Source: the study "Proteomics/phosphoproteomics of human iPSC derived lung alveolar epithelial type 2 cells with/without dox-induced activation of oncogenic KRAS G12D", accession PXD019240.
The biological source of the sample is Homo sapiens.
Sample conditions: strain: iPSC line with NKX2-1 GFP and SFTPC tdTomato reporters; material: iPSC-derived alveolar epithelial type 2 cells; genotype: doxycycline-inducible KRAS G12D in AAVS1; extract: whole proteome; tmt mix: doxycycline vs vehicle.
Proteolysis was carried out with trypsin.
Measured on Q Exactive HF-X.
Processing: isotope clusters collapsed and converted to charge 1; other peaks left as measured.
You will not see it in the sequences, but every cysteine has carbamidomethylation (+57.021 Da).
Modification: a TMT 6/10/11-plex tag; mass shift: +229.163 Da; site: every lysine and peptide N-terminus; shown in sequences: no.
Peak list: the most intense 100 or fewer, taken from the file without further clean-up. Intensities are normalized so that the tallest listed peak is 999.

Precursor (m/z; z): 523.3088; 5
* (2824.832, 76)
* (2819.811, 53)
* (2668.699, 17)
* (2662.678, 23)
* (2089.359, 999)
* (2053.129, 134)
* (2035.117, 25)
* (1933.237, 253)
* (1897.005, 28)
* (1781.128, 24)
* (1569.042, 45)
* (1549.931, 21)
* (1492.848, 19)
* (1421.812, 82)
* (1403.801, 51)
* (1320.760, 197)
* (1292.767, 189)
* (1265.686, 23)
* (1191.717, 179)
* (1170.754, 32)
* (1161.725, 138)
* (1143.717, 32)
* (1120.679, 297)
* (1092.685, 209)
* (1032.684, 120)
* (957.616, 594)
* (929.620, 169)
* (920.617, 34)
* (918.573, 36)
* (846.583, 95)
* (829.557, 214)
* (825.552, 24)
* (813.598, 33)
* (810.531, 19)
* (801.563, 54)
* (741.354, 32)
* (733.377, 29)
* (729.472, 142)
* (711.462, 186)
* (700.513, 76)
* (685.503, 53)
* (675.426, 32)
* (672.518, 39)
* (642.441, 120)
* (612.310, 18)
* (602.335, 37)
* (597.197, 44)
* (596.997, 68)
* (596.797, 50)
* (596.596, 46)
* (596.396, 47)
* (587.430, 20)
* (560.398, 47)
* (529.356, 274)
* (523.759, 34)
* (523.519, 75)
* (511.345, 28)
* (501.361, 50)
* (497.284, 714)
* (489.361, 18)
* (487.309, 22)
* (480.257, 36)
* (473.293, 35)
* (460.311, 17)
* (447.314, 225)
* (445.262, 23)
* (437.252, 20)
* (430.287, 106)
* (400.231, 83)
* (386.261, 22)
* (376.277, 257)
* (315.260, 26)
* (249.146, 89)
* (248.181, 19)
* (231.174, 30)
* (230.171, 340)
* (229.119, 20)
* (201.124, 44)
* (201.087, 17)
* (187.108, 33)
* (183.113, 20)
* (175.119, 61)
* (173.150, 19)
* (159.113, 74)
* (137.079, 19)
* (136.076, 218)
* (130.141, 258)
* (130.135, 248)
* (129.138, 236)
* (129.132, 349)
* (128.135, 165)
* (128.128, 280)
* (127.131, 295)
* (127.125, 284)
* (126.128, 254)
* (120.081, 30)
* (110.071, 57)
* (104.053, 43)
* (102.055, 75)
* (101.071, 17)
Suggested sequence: LKEQYAEMEKDLAK (high, 98%)
Mods: only the fixed ones | Chemical formula: C106[13C]16H202N22[15N]4O33S | Precursor mass error: +0.4 ppm | Matched intensity: 59% | Cleavages seen: 12 of 13 | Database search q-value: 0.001 | Protein match: Biogenesis of lysosome-related organelles complex 1 subunit 5 (BLOC1S5, Q8TDH9) | Observed mass: 2611.508 Da
Annotation: {"101.071": "Q immonium", "102.055": "E immonium", "104.053": "M immonium", "126.128": "reporter", "127.125": "reporter", "127.131": "reporter", "128.128": "reporter", "128.135": "reporter", "129.132": "reporter", "129.138": "reporter", "130.135": "reporter", "130.141": "reporter", "136.076": "Y immonium", "137.079": "Y immonium iso1", "230.171": "tag ion", "231.174": "tag ion iso1", "315.260": "a1", "376.277": "y1", "430.287": "y2-NH3", "447.314": "y2", "560.398": "y3", "602.335": "int(EKD)", "672.518": "a2", "675.426": "y4", "700.513": "b2", "733.377": "int(MEKD)", "801.563": "a3", "829.557": "b3", "929.620": "a4", "957.616": "b4", "1032.684": "y5", "1092.685": "a5", "1120.679": "b5", "1143.717": "y6-H2O", "1161.725": "y6", "1191.717": "b6", "1292.767": "y7", "1320.760": "b7", "1403.801": "y8-H2O", "1421.812": "y8", "1492.848": "y9", "2035.117": "b11-H2O", "2053.129": "b11"}